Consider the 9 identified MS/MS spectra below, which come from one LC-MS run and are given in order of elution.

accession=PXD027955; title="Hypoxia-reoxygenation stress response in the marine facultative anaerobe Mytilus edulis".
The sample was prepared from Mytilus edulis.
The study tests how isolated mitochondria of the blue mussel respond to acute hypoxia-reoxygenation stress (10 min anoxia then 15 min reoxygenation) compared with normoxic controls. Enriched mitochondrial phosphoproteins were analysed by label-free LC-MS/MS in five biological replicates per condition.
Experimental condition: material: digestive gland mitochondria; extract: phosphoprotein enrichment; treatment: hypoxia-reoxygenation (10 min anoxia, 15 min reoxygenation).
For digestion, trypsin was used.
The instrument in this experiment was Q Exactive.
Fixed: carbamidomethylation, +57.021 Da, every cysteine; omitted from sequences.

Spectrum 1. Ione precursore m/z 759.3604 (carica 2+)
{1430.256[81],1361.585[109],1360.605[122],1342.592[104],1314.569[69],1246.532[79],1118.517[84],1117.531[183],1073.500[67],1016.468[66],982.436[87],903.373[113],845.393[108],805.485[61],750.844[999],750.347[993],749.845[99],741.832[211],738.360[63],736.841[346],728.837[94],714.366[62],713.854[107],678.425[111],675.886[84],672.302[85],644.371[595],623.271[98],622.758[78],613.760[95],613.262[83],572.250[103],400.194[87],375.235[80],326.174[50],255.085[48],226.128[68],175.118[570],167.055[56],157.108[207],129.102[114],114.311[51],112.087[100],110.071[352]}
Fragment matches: {"110.071": "imm. H", "112.087": "imm. R-NH3", "157.108": "y1-H2O", "175.118": "y1", "375.235": "y3", "400.194": "b3", "613.262": "b10-H2O++", "613.760": "b10-NH3++", "672.302": "y11-NH3++", "749.845": "precursor-H2O++", "750.347": "precursor-NH3++", "750.844": "precursor-NH3++ 13C", "845.393": "b7", "982.436": "b8", "1016.468": "y8", "1117.531": "y9", "1342.592": "b11", "1360.605": "y11"}
Best candidate: RNETIACHCTVR picked at isotope +1
Confidence: almost certain, 99%
PTMs: only the fixed ones; Calculated monoisotopic mass: 1515.7035 Da; Intensity explained: 60%; Bonds covered: 7 of 11; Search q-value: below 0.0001

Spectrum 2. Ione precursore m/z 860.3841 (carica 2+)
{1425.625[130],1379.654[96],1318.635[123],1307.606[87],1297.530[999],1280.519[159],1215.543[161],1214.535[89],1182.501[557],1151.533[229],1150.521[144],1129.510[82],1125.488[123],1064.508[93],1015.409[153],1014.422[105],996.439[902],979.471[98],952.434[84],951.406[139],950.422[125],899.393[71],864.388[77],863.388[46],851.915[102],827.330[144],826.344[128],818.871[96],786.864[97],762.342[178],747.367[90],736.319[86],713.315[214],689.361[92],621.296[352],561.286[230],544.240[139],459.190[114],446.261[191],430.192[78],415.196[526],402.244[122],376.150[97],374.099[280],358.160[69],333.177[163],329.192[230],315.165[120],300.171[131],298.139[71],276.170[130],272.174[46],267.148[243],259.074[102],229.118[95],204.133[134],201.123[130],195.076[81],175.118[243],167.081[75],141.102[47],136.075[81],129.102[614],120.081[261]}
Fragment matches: {"120.081": "imm. F", "136.075": "imm. Y", "175.118": "y1", "267.148": "a2", "272.174": "y2", "276.170": "FK internal", "329.192": "y3", "376.150": "PYD internal", "430.192": "KN[Deamidated]GE internal", "621.296": "y5", "713.315": "y12++", "736.319": "y6", "899.393": "y7", "996.439": "y8", "1125.488": "y9", "1182.501": "y10", "1297.530": "y11", "1425.625": "y12"}
Best candidate: FFKN[Deamidated]GEPYDYEGPR
Confidence: almost certain, 99%
PTMs: deamidation on N4; Calculated monoisotopic mass: 1718.7577 Da; Intensity explained: 43%; Bonds covered: 11 of 13; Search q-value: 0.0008

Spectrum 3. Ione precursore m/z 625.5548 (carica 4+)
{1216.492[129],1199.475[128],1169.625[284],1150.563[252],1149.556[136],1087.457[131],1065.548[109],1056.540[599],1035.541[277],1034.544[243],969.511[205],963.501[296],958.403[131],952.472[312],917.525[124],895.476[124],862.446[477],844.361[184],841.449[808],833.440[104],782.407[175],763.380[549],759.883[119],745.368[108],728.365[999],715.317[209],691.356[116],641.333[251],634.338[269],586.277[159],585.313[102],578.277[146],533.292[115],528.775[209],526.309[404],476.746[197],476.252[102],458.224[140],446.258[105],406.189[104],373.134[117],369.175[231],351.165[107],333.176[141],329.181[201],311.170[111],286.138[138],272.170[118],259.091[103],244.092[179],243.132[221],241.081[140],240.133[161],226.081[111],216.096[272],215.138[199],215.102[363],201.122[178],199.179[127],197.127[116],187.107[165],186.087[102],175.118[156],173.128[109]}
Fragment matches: {"173.128": "LS-CO internal", "175.118": "y1", "201.122": "LS internal", "215.138": "EI-CO internal", "216.096": "SQ internal", "226.081": "EN-H2O internal", "240.133": "b2-H2O", "241.081": "EE-H2O internal", "243.132": "EI internal", "244.092": "EN internal", "259.091": "EE internal", "311.170": "b3-H2O", "329.181": "b3", "373.134": "EEN internal", "458.224": "b4", "476.252": "y8-H2O++", "476.746": "y8-NH3++", "526.309": "y4", "528.775": "y9++", "585.313": "y10++", "586.277": "b5", "641.333": "y5", "715.317": "b6", "728.365": "y6", "841.449": "y7", "844.361": "b7", "952.472": "y8-NH3", "958.403": "b8", "969.511": "y8", "1056.540": "y9", "1087.457": "b9", "1169.625": "y10", "1199.475": "b10-NH3", "1216.492": "b10"}
Best candidate: KEAEQEENEEILSQLSDTHLR picked at isotope +1
Confidence: almost certain, 99%
PTMs: none; Calculated monoisotopic mass: 2497.1932 Da; Intensity explained: 59%; Bonds covered: 16 of 20; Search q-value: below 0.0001

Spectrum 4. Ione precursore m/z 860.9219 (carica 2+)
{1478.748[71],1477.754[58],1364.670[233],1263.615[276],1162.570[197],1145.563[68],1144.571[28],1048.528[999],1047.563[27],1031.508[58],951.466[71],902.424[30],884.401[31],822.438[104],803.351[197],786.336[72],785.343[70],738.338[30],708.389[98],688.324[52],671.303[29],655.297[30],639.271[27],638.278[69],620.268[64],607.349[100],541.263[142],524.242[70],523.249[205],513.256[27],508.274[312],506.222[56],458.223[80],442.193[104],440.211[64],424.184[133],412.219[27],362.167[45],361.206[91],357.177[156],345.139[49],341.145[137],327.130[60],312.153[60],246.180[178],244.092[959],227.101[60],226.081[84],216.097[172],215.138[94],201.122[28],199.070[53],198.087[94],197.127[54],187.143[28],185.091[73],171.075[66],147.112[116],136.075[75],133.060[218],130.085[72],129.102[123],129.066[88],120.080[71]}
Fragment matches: {"120.080": "imm. F", "129.102": "y1-H2O", "130.085": "y1-NH3", "147.112": "y1", "187.143": "LT-CO internal", "197.127": "LT-H2O internal", "201.122": "TV internal", "215.138": "LT internal", "216.097": "a2", "226.081": "b2-H2O", "227.101": "PE internal", "244.092": "b2", "246.180": "y2", "327.130": "ENT-H2O internal", "341.145": "NPE internal", "345.139": "ENT internal", "357.177": "b3", "361.206": "y3", "362.167": "VFD internal", "440.211": "b4-H2O", "442.193": "TNPE internal", "458.223": "b4", "508.274": "y4", "541.263": "b5-H2O", "607.349": "y5", "655.297": "b6-H2O", "688.324": "PENTVF internal", "708.389": "y6", "822.438": "y7", "951.466": "y8", "1031.508": "y9-NH3", "1048.528": "y9", "1144.571": "y10-H2O", "1162.570": "y10", "1263.615": "y11", "1364.670": "y12", "1477.754": "y13", "1478.748": "y13 13C"}
Best candidate: N[Deamidated]QLTTNPENTVFDVK
Confidence: highly likely, 85%
Other candidates: NQ[Deamidated]LTTNPENTVFDVK, less likely, 15%
Same sequence; the site is what is uncertain.
PTMs: deamidation on N1; Calculated monoisotopic mass: 1719.8315 Da; Intensity explained: 74%; Bonds covered: 13 of 14; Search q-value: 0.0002

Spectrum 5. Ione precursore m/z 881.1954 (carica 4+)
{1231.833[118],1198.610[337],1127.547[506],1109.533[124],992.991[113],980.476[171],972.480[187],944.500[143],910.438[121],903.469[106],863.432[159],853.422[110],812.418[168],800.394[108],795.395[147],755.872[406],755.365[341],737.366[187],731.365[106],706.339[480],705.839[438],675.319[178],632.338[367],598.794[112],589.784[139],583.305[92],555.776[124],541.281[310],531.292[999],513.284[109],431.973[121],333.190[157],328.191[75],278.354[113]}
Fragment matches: {"333.190": "y2", "513.284": "y4-H2O", "531.292": "y4", "555.776": "y9-NH3++", "589.784": "b11-H2O++", "598.794": "b11++", "632.338": "y5", "675.319": "b6", "705.839": "b13++", "706.339": "b13++ 13C", "737.366": "b21+++", "755.365": "b14++", "755.872": "b14++ 13C", "795.395": "y6", "853.422": "b16-H2O++", "972.480": "b9", "980.476": "y8", "1109.533": "b10", "1127.547": "y9", "1198.610": "y10"}
Best candidate: ADFANRPSIHSVDVLTEGGKDIAFANYTPTWK picked at isotope +1
Confidence: highly likely, 90%
PTMs: none; Calculated monoisotopic mass: 3519.7423 Da; Intensity explained: 75%; Bonds covered: 14 of 31; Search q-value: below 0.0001

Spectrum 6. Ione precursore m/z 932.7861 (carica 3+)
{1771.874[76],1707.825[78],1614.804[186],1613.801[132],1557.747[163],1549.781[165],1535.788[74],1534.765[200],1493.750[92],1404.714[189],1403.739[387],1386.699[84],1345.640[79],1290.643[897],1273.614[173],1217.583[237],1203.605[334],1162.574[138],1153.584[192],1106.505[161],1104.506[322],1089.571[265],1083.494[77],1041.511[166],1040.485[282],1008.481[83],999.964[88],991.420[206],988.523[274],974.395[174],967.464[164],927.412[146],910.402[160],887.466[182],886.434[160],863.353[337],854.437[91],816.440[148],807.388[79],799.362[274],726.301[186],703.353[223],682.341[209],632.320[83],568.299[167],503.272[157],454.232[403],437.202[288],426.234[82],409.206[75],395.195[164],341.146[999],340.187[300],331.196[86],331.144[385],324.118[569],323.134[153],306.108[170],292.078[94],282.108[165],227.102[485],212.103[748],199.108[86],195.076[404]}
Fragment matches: {"195.076": "b2-NH3", "199.108": "PE-CO internal", "212.103": "b2", "227.102": "PE internal", "323.134": "b3-H2O", "324.118": "b3-NH3", "331.196": "y3-CH4SO", "340.187": "PEI internal", "341.146": "b3", "395.195": "y3", "426.234": "a4", "437.202": "b4-NH3", "454.232": "b4", "568.299": "PEILD internal", "682.341": "b6", "726.301": "y6", "799.362": "y7-CH4SO", "807.388": "y14++", "854.437": "y16-CH4SO++", "863.353": "y7", "886.434": "y16++", "927.412": "y8-CH4SO", "974.395": "y8-NH3", "991.420": "y8", "1104.506": "y9", "1106.505": "y20-NH3++", "1153.584": "y10-CH4SO", "1162.574": "y21-H2O++", "1217.583": "y10", "1549.781": "y14-CH4SO", "1613.801": "y14", "1614.804": "y14 13C", "1771.874": "y16"}
Best candidate: NPEILDVQDGTGPELLLQHTDDTM[Oxidation]K picked at isotope +1
Confidence: highly likely, 95%
PTMs: oxidation on M24; Calculated monoisotopic mass: 2794.3331 Da; Intensity explained: 58%; Bonds covered: 12 of 24; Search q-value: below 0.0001

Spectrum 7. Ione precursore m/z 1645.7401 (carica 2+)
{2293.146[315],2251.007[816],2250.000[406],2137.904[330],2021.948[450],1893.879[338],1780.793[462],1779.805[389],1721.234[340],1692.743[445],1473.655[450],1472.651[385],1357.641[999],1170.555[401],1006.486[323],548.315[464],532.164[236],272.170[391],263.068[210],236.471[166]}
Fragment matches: {"263.068": "DM[Oxidation] internal", "272.170": "y2", "548.315": "y4", "1006.486": "y8", "1357.641": "y11", "1472.651": "y12", "1473.655": "y12 13C", "1692.743": "y14", "1779.805": "y15", "1780.793": "y15 13C", "2250.000": "y19", "2251.007": "y19 13C"}
Best candidate: SLIDM[Oxidation]YSDVLDELSGYDSTYNTQDYLPR picked at isotope +1
Confidence: highly likely, 90%
PTMs: oxidation on M5; Calculated monoisotopic mass: 3288.4656 Da; Intensity explained: 69%; Bonds covered: 8 of 27; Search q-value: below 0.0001

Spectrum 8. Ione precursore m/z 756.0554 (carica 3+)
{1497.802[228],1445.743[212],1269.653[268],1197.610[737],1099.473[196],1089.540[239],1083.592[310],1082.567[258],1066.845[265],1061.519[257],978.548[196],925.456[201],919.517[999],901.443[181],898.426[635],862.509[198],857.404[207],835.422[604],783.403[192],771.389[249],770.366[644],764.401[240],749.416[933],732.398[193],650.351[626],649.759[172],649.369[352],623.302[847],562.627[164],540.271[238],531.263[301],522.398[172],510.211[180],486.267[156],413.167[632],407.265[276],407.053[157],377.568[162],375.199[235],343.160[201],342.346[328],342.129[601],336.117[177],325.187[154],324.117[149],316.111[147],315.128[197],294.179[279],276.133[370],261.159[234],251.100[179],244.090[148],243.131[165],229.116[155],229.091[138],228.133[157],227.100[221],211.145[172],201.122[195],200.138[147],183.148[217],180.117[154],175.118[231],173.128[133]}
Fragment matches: {"183.148": "PI-CO internal", "200.138": "QV-CO internal", "201.122": "DL-CO internal", "211.145": "PI internal", "227.100": "PE internal", "228.133": "QV internal", "229.116": "DL internal", "244.090": "QD internal", "261.159": "IF internal", "276.133": "FQ internal", "294.179": "y2", "324.117": "b3-H2O", "336.117": "DYG internal", "342.129": "b3", "343.160": "VQD internal", "375.199": "FQV internal", "407.265": "y3", "413.167": "b4", "486.267": "PIFQ internal", "510.211": "b5", "623.302": "b6", "650.351": "y5", "732.398": "y6-NH3", "749.416": "y6", "770.366": "b7", "862.509": "y7", "898.426": "b8", "919.517": "y8", "1082.567": "y9", "1197.610": "y10"}
Best candidate: DPEAPIFQVADYGLVQDLFK picked at isotope +1
Confidence: almost certain, 99%
PTMs: none; Calculated monoisotopic mass: 2264.1365 Da; Intensity explained: 59%; Bonds covered: 14 of 19; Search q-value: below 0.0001

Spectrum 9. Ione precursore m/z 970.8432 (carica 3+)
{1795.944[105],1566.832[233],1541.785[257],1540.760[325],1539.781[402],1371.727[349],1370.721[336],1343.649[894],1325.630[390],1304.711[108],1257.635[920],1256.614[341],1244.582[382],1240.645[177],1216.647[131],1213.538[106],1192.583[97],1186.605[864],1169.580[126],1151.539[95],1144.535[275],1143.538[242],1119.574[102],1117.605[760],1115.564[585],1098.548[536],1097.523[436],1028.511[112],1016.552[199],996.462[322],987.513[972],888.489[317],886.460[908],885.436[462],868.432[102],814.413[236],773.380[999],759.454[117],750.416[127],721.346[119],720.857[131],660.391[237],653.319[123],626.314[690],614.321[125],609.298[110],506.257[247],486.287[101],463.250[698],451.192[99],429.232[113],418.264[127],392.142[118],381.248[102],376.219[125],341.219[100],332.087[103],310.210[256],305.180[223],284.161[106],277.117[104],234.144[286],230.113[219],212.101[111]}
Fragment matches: {"212.101": "QT-H2O internal", "230.113": "QT internal", "234.144": "y2", "277.117": "FE internal", "284.161": "SPV internal", "305.180": "y3", "310.210": "PVI internal", "376.219": "y4", "381.248": "PVIA internal", "392.142": "FED internal", "463.250": "y5", "506.257": "b4", "609.298": "y6-NH3", "626.314": "y6", "720.857": "b12++", "773.380": "y7", "886.460": "y8", "987.513": "y9", "996.462": "b8", "1098.548": "y10-NH3", "1115.564": "y10", "1143.538": "b9", "1144.535": "b9 13C", "1169.580": "y11-NH3", "1186.605": "y11", "1256.614": "b10", "1257.635": "y12", "1325.630": "b11-H2O", "1343.649": "b11", "1370.721": "y13", "1371.727": "y13 13C", "1539.781": "b13", "1566.832": "y15"}
Best candidate: VKYDVFEDFLSPVIAAQTLFYSAASK picked at isotope +1
Confidence: almost certain, 99%
PTMs: none; Calculated monoisotopic mass: 2908.4899 Da; Intensity explained: 69%; Bonds covered: 18 of 25; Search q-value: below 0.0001